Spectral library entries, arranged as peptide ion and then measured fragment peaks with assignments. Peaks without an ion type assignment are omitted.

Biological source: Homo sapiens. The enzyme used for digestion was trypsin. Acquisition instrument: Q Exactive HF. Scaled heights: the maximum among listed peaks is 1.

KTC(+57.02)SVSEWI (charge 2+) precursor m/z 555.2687
m=159.092;h=1.00 (W immonium)
m=187.108;h=0.02 (int. SV)
m=199.072;h=0.03 (int. SE-H2O)
m=217.083;h=0.04 (int. SE)
m=230.151;h=0.02 (b2)
m=248.069;h=0.02 (int. C(+57.02)S)
m=262.086;h=0.03 (int. TC(+57.02))
m=318.184;h=0.10 (y2)
m=347.140;h=0.03 (int. C(+57.02)SV)
m=390.183;h=0.02 (b3)
m=403.163;h=0.02 (int. SEW)
m=548.291;h=0.03 (a5)
m=576.287;h=0.07 (b5)
m=663.317;h=0.03 (b6)
m=792.359;h=0.22 (b7)
m=978.435;h=0.05 (b8)
Certainty: near certain, 98%

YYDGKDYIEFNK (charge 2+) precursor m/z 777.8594
m=147.112;h=0.28 (y1)
m=186.125;h=0.15 (int. GK)
m=244.128;h=0.17 (y2-NH3)
m=249.158;h=0.05 (int. YI-CO)
m=251.103;h=0.05 (int. YD-CO)
m=261.154;h=0.39 (y2)
m=262.117;h=0.04 (int. FN)
m=277.155;h=0.04 (int. YI)
m=279.097;h=0.14 (int. YD)
m=299.138;h=1.00 (a2)
m=327.134;h=0.13 (b2)
m=336.117;h=0.05 (int. YDG)
m=391.204;h=0.07 (y3-NH3)
m=408.223;h=0.28 (y3)
m=442.162;h=0.11 (b3)
m=464.209;h=0.04 (int. YDGK)
m=519.260;h=0.09 (y4-H2O)
m=520.254;h=0.05 (y8-NH3 2+)
m=521.219;h=0.08 (int. DYIE)
m=537.269;h=0.25 (y4)
m=557.290;h=0.06 (y9 2+)
m=614.791;h=0.08 (y10 2+)
m=627.281;h=0.04 (b5)
m=650.363;h=0.11 (y5)
m=696.327;h=0.07 (y11 2+)
m=724.297;h=0.06 (b6-H2O)
m=742.316;h=0.14 (b6)
m=813.407;h=0.14 (y6)
m=905.367;h=0.11 (b7)
m=911.420;h=0.04 (y7-NH3)
m=928.430;h=0.23 (y7)
m=1018.434;h=0.07 (b8)
m=1056.528;h=0.04 (y8)
m=1096.516;h=0.04 (y9-NH3)
m=1113.551;h=0.14 (y9)
m=1147.488;h=0.06 (b9)
m=1211.549;h=0.06 (y10-NH3)
m=1228.568;h=0.19 (y10)
Certainty: near certain, 99%

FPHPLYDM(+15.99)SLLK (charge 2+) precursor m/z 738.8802
m=147.113;h=0.75 (y1)
m=217.133;h=0.24 (a2)
m=242.187;h=0.09 (y2-H2O)
m=245.130;h=0.12 (b2)
m=260.198;h=0.36 (y2)
m=364.177;h=0.60 (b3-H2O)
m=374.211;h=0.09 (int. PLY)
m=382.184;h=0.83 (b3)
m=460.315;h=0.10 (y4)
m=489.235;h=0.17 (int. PLYD)
m=543.348;h=0.17 (y5-CH4SO)
m=548.289;h=0.20 (y9 2+)
m=607.348;h=0.18 (y5)
m=607.819;h=0.29 (y10-H2O 2+)
m=616.824;h=0.15 (y10 2+)
m=722.383;h=0.10 (y6)
m=870.418;h=0.11 (b7)
m=885.435;h=0.34 (y7)
m=934.532;h=0.16 (y8-CH4SO)
m=998.508;h=0.18 (y8)
m=1031.586;h=1.00 (y9-CH4SO)
m=1086.491;h=0.10 (b9-H2O)
m=1095.583;h=0.72 (y9)
m=1168.637;h=0.10 (y10-CH4SO)
Certainty: near certain, 99%

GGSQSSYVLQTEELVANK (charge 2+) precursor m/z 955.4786
m=145.060;h=0.08 (int. GS)
m=147.113;h=0.23 (y1)
m=184.072;h=0.13 (b3-H2O)
m=198.087;h=0.39 (int. SQ-H2O)
m=202.082;h=0.22 (b3)
m=216.098;h=0.41 (int. SQ)
m=244.132;h=0.12 (y2-NH3)
m=261.155;h=0.46 (y2)
m=312.131;h=0.32 (b4-H2O)
m=320.123;h=0.17 (int. SSY-H2O)
m=330.141;h=0.13 (b4)
m=332.191;h=0.87 (y3)
m=338.138;h=0.10 (int. SSY)
m=360.138;h=0.13 (int. TEE)
m=399.166;h=0.15 (b5-H2O)
m=400.144;h=0.09 (b5-NH3)
m=417.176;h=0.14 (b5)
m=431.261;h=0.56 (y4)
m=437.204;h=0.12 (int. SSYV)
m=486.198;h=0.12 (b6-H2O)
m=544.347;h=0.29 (y5)
m=649.259;h=0.21 (b7-H2O)
m=667.257;h=0.09 (b7)
m=673.391;h=0.24 (y6)
m=748.318;h=0.16 (b8-H2O)
m=766.323;h=0.09 (b8)
m=802.441;h=0.19 (y7)
m=903.474;h=0.56 (y8)
m=1013.517;h=0.12 (y9-H2O)
m=1014.521;h=0.27 (y9-NH3)
m=1031.555;h=0.44 (y9)
m=1127.616;h=0.08 (y10-NH3)
m=1144.623;h=1.00 (y10)
m=1243.688;h=0.53 (y11)
m=1406.772;h=0.21 (y12)
m=1493.814;h=0.18 (y13)
Certainty: near certain, 99%

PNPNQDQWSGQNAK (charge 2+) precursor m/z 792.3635
m=147.113;h=0.16 (y1)
m=159.092;h=0.04 (W immonium)
m=184.109;h=0.29 (a2)
m=186.087;h=0.05 (int. GQ)
m=195.076;h=0.10 (b2-NH3)
m=212.103;h=1.00 (b2)
m=218.150;h=0.15 (y2)
m=243.108;h=0.08 (int. NQ)
m=244.091;h=0.05 (int. QD)
m=273.119;h=0.05 (int. SGQ)
m=315.165;h=0.09 (y3-NH3)
m=332.191;h=0.21 (y3)
m=340.164;h=0.17 (int. PNQ)
m=371.168;h=0.04 (int. GQNA)
m=406.168;h=0.06 (b4-NH3)
m=443.231;h=0.06 (y4-NH3)
m=455.186;h=0.23 (int. PNQD)
m=460.252;h=0.06 (y4)
m=500.243;h=0.04 (y5-NH3)
m=517.276;h=0.27 (y5)
m=551.251;h=0.04 (b5)
m=587.281;h=0.07 (y6-NH3)
m=604.310;h=0.49 (y6)
m=666.278;h=0.04 (b6)
m=678.310;h=0.11 (y12-NH3 2+)
m=686.809;h=0.23 (y12 2+)
m=773.363;h=0.06 (y7-NH3)
m=790.382;h=0.29 (y7)
m=794.349;h=0.04 (b7)
m=901.408;h=0.17 (y8-NH3)
m=918.437;h=0.16 (y8)
m=1033.476;h=0.25 (y9)
m=1144.503;h=0.12 (y10-NH3)
m=1161.511;h=0.15 (y10)
m=1275.551;h=0.09 (y11)
m=1355.591;h=0.06 (y12-NH3)
m=1372.634;h=0.33 (y12)
Certainty: near certain, 99%

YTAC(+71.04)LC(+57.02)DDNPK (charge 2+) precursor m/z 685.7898
m=145.096;h=0.11 (int. TA-CO)
m=147.113;h=0.10 (y1)
m=173.091;h=0.06 (int. TA)
m=218.096;h=0.28 (int. AC(+71.04)-CO)
m=226.154;h=0.14 (y2-H2O)
m=237.123;h=0.82 (a2)
m=244.166;h=0.62 (y2)
m=246.089;h=0.19 (int. AC(+71.04))
m=247.108;h=1.00 (b2-H2O)
m=260.144;h=0.21 (int. C(+71.04)L-CO)
m=265.118;h=0.29 (b2)
m=274.122;h=0.08 (int. LC(+57.02))
m=276.065;h=0.07 (int. C(+57.02)D)
m=288.136;h=0.09 (int. C(+71.04)L)
m=318.142;h=0.30 (b3-H2O)
m=341.181;h=0.12 (y3-NH3)
m=347.136;h=0.05 (int. TAC(+71.04))
m=358.211;h=0.32 (y3)
m=391.095;h=0.10 (int. C(+57.02)DD)
m=448.171;h=0.08 (int. C(+71.04)LC(+57.02))
m=456.210;h=0.07 (y4-NH3)
m=473.240;h=0.34 (y4)
m=518.215;h=0.11 (y8 2+)
m=563.195;h=0.05 (int. C(+71.04)LC(+57.02)D)
m=571.242;h=0.05 (y5-NH3)
m=588.263;h=0.29 (y5)
m=730.285;h=0.05 (y6-H2O)
m=731.266;h=0.12 (y6-NH3)
m=748.301;h=0.97 (y6)
m=861.372;h=0.88 (y7)
m=1018.377;h=0.05 (y8-NH3)
m=1035.406;h=0.52 (y8)
m=1106.452;h=0.64 (y9)
m=1207.494;h=0.12 (y10)
Certainty: very likely, 90%